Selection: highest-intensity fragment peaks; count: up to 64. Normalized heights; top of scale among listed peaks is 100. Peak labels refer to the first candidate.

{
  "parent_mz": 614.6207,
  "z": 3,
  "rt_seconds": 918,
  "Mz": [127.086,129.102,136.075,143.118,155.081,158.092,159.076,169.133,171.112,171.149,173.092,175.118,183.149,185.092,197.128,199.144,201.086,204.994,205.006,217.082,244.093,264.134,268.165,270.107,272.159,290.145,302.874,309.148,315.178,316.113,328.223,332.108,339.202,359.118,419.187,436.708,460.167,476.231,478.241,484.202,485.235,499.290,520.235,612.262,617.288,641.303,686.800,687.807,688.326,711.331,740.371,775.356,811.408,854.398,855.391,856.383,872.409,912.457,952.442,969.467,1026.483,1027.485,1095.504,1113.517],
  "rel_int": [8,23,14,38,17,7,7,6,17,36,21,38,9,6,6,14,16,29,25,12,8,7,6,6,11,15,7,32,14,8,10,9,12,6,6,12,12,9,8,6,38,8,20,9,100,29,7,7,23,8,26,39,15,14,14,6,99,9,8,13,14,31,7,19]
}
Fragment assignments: y1+ +R 175.118, y2+ +D 290.145, y3+ +E 419.187, y4+ +T 520.235, y5+ +P 617.288, y5++ 309.148, y6+ +A 688.326, y7+ +S 775.356, y8+ +P 872.409, y8++ 436.708, y9+ +P 969.467, y9++ 485.235, y10+ +G 1026.483, y11+ +S 1113.517, b2+ +GL 171.112, b3+ +T 272.159, y1-NH3+ 158.092, y8-H2O+ 854.398, y9-H2O++ 476.231, y11-H2O+ 1095.504, b5-H2O+ 484.202, b6-H2O+ 612.262, b7-H2O+ 711.331, b9-H2O+ 855.391, b10-H2O+ 952.442, a2+ 143.118, GP-CO internal 127.086, GP internal 155.081, SA internal 159.076, PS internal 185.092, TD internal 217.082, DQ internal 244.093, TDD internal 332.108, DDQ internal 359.118, TDDQ internal 460.167
Top hit: GLTDDQVSGPPSAPTEDR (confident, 99%)
Molecular formula: C75H120N22O32
Calculated monoisotopic mass: 1840.8439 Da
Error: -2.0 ppm
Matched intensity: 63%
Bond coverage: 13 of 17
Source protein: TFG protein (Tfg, Q9Z1A1)
Location: 187-204
Measured neutral mass: 1840.840 Da
Specificity: one end was not made by the enzyme

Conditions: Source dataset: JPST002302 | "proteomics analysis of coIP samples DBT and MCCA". Derived from Mus musculus. The sample: genotype: wild type; treatment: IgG control pull-down. The proteins had been digested by trypsin. Fragmentation by HCD; spectra measured on Q Exactive.